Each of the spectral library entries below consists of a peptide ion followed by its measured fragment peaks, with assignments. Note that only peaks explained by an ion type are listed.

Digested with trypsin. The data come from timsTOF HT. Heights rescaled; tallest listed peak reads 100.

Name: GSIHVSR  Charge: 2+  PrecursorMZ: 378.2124
251.150;3 = internal-IH
262.151;4 = y2
344.196;2 = y3-NH3
361.218;35 = y3
395.206;4 = b4
481.250;11 = y4-NH3
498.279;100 = y4
611.360;7 = y5
698.388;7 = y6
755.420;10 = precursor
Est. probability: 99%

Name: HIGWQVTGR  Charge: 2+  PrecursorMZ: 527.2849
223.158;4 = a2
251.152;3 = b2
432.261;2 = y4
543.291;2 = y5-NH3
560.320;4 = y5
721.371;2 = b6
746.392;4 = y6
803.416;65 = y7
916.496;16 = y8
1053.562;100 = precursor
Est. probability: 99%

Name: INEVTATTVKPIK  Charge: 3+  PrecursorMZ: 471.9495
244.094;17 = internal-NE
357.248;20 = y3
485.348;37 = y4
584.417;37 = y5
593.853;33 = y11^2
642.374;25 = y12-NH3^2
650.887;27 = y12^2
685.462;28 = y6
786.512;62 = y7
839.540;15 = y8-H2O
857.553;53 = y8
958.598;100 = y9
1057.661;18 = y10
Est. probability: 99%